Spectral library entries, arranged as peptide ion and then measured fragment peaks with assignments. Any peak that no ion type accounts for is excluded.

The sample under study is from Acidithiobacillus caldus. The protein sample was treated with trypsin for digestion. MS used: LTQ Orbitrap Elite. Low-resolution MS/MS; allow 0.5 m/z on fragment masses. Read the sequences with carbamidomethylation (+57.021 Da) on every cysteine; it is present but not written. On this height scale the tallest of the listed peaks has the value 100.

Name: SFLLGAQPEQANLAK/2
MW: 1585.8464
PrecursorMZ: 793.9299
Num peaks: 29
348.12 9 b3
445.27 4 y4
461.26 6 b4
500.27 7 b5-H2O
516.34 3 y5
518.25 3 b5
561.31 3 a6
571.35 9 b6-H2O
589.33 14 b6
590.30 4 b6 M+1
620.35 10 y12++
644.35 3 y6
676.89 4 y13++
699.36 9 b7-H2O
700.36 9 b7-NH3
717.41 35 b7
718.42 7 b7 M+1
750.34 10 y14++
784.90 14 parent-H2O++
870.46 100 y8
871.47 27 y8 M+1
998.51 23 y9
999.53 7 y9 M+1
1069.60 9 y10
1070.57 3 y10 M+1
1126.58 37 y11
1127.53 13 y11 M+1
1142.52 3 b11
1440.75 8 b14
Confidence in the match: confident